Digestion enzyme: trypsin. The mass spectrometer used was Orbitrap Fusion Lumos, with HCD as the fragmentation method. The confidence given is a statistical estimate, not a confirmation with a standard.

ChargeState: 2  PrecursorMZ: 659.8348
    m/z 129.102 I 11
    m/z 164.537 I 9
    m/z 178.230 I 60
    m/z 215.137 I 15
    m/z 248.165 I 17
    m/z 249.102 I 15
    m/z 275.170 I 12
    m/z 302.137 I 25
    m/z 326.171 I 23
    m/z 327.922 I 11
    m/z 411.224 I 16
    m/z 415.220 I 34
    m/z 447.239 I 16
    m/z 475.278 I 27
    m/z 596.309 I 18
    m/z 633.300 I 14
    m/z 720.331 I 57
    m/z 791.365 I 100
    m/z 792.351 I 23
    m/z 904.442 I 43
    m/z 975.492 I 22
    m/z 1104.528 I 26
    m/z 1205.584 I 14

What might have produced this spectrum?
ITEAIASADSQGR (prob. 99%)

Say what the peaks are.
215.137: b2; 302.137: TEA internal; 326.171: b3-H2O; 415.220: b4; 447.239: y4; 633.300: y6; 720.331: y7; 791.365: y8; 904.442: y9; 975.492: y10; 1104.528: y11; 1205.584: y12

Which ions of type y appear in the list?
y4, y6, y7, y8, y9, y10, y11 and y12.

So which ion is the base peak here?
The ion y8 accounts for m/z 791.365: the last 8 residues (ASADSQGR), charge 1+.